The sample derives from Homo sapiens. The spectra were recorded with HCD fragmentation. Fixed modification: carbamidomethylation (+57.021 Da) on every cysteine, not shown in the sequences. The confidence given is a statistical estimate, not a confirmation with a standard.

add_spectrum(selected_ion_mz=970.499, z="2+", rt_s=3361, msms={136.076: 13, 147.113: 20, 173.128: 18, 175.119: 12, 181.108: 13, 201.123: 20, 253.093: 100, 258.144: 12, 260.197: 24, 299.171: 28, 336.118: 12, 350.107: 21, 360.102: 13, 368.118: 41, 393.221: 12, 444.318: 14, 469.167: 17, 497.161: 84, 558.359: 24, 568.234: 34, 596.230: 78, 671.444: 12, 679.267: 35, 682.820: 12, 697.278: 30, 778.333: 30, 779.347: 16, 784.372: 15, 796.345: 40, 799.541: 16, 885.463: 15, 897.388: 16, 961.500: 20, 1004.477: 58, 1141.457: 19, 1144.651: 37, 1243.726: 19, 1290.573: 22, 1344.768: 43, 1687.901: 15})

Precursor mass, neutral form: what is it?
First m/z − 1.00728, then × 2: 1938.983 Da.

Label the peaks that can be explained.
y1: 147.113
internal VT-CO: 173.128
internal VT: 201.123
b2: 253.093
y2: 260.197
internal INA: 299.171
b3-H2O: 350.107
internal DDE: 360.102
b3: 368.118
y4: 444.318
a4: 469.167
b4: 497.161
y5: 558.359
a5: 568.234
b5: 596.230
y6: 671.444
b6-H2O: 679.267
b12-H2O(2+): 682.820
b6: 697.278
b7-H2O: 778.333
b14(2+): 784.372
b7: 796.345
y7: 799.541
b8: 897.388
parent-H2O(2+): 961.500
b10: 1141.457
y10: 1144.651
y11: 1243.726
y12: 1344.768
y15: 1687.901

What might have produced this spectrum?
HDDEVTVTEDKINALIK
How sure: 0.99

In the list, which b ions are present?
b2, b3, b4, b5, b6, b7, b8, b10 and b14.

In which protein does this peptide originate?
Large ribosomal subunit protein P1 (RPLP1, P05386), residues 17 to 33.

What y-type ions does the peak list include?
y1, y2, y4, y5, y6, y7, y10, y11, y12 and y15.